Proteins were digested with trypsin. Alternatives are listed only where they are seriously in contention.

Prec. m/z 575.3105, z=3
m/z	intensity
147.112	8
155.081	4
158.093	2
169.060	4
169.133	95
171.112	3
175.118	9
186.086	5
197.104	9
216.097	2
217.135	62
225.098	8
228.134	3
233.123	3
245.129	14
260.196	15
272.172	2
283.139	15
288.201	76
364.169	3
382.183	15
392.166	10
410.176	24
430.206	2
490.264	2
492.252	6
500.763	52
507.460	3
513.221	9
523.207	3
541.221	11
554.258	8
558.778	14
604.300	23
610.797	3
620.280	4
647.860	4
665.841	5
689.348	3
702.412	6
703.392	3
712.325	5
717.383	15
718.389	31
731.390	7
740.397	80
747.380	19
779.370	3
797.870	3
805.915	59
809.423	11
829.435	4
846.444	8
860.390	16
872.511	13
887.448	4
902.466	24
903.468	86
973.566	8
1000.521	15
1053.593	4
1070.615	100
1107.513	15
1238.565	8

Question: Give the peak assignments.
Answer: y1 = 147.112, a2 = 217.135, b2 = 245.129, y2 = 260.196, int(GQSH) = 410.176, b4 = 430.206, b12-NH3++ = 610.797, y12++ = 647.860, y6 = 702.412, y14-H2O++ = 731.390, y14++ = 740.397, y15++ = 805.915, y8 = 872.511, y9 = 973.566, y10-NH3 = 1053.593, y10 = 1070.615

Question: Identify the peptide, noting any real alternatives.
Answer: LMGQSHPTGLTNNLLK (confident, 99%)

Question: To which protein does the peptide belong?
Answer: U1 small nuclear ribonucleoprotein 70 kDa (RNU1, Q42404), residues 33 to 48; number of other genes with the same peptide: 2.